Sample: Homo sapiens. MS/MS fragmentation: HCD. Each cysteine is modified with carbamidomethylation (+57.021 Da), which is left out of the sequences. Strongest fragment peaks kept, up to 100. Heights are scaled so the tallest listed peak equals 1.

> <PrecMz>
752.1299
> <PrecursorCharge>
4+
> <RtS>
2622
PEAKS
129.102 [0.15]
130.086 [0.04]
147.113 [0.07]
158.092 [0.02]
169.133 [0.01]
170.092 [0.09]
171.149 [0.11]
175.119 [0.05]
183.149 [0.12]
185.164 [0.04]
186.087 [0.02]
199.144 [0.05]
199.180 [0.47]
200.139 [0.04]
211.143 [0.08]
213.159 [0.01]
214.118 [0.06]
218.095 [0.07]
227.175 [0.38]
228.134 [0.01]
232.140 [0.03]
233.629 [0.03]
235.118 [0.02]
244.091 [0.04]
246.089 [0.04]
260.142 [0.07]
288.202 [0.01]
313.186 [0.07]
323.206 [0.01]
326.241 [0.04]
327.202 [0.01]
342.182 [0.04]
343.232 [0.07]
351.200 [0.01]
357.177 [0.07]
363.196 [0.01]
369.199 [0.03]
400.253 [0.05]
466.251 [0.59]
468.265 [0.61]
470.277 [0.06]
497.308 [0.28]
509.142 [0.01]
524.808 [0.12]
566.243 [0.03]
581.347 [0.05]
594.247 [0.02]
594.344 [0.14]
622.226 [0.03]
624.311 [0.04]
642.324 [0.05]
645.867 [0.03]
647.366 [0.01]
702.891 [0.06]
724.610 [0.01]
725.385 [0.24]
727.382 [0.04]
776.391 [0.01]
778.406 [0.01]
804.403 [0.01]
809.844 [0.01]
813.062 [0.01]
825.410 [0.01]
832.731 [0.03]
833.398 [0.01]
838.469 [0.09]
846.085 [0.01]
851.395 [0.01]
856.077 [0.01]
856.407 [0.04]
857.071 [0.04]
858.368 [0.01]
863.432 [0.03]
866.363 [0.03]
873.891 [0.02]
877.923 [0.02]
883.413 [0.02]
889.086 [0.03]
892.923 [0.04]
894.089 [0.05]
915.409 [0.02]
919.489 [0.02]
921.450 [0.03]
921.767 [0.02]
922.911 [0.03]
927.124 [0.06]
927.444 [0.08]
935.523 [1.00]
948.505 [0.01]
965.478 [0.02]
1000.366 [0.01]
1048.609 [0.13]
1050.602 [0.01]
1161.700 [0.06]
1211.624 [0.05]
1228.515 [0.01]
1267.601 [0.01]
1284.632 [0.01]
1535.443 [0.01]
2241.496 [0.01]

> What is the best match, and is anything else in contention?
TLKTNFFATRNM[+15.9949]CNELLPIMKPHGR
Conf.: probable, 90%

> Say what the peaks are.
175.119  y1
232.140  y2
369.199  y3
466.251  y4
233.629  y4++
594.344  y5
725.385  y6
363.196  y6++
838.469  y7
935.523  y8
468.265  y8++
1048.609  y9
524.808  y9++
1161.700  y10
581.347  y10++
645.867  y11++
702.891  y12++
343.232  b3
922.911  b15++
158.092  y1-NH3
183.149  internal LP-CO
199.180  internal LL-CO
211.143  internal LP
227.175  internal LL
235.118  internal PH
244.091  internal NE
260.142  internal MK
342.182  internal PIM
357.177  internal NEL
470.277  internal PIMK

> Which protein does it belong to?
Carbonyl reductase [NADPH] 3 (CBR3, O75828), residues 110 to 134.